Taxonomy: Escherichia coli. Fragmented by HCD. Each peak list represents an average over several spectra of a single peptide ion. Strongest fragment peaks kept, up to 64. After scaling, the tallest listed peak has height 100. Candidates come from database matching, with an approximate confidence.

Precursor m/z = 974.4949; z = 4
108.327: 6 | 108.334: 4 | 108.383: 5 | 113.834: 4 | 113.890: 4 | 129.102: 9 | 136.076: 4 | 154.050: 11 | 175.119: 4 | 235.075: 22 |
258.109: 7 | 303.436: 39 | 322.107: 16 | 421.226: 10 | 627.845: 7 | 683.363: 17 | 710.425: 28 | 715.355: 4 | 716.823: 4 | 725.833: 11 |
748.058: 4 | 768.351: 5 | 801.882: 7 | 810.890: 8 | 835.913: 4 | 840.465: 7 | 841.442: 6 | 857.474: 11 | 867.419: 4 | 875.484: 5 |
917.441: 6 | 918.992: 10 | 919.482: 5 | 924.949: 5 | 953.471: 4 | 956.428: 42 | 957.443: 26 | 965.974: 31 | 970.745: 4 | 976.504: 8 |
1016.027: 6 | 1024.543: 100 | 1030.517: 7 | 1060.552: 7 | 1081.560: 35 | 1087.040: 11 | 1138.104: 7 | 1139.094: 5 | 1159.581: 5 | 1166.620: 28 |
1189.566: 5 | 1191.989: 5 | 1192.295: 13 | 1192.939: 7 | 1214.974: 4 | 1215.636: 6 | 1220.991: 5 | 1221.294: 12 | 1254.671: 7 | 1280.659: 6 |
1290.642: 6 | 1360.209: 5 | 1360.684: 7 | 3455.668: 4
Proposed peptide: SM(+15.99)SPAVEKAIM(+15.99)ASDLGLNPNSAGSDIRVPLPPLTEER
Reliability: high
Modified residues: oxidation on M2 and oxidation on M11
Monoisotopic mass: 3893.9503 Da
Source protein: Ribosome-recycling factor (frr, P0A805)
Position in protein: 73-109
Protein's organism: Escherichia coli
Order not shown by the fragments: S1-M2, A5-A9, M11-S13, P19-N20, A22-D25, I26-L30, P31-E36
Identified fragments: y1 at 175.119 | y7 at 841.442 | y7++ at 421.226 | y12++ at 710.425 | y16++ at 875.484 | y17++ at 918.992 | y19++ at 1024.543 | y19+++ at 683.363 | y20++ at 1081.560 | y21++ at 1138.104 | y22++ at 1166.620 | y24++ at 1280.659 | y33+++ at 1159.581 | y35+++ at 1220.991 | b2 at 235.075 | b3 at 322.107 | b9 at 917.441 | b10 at 1030.517 | b14++ at 725.833 | b16++ at 810.890 | b17++ at 867.419 | y19-NH3++ at 1016.027 | b3-CH4SO at 258.109 | b14-H2O++ at 716.823 | b16-H2O++ at 801.882 | y17++ iso1 at 919.482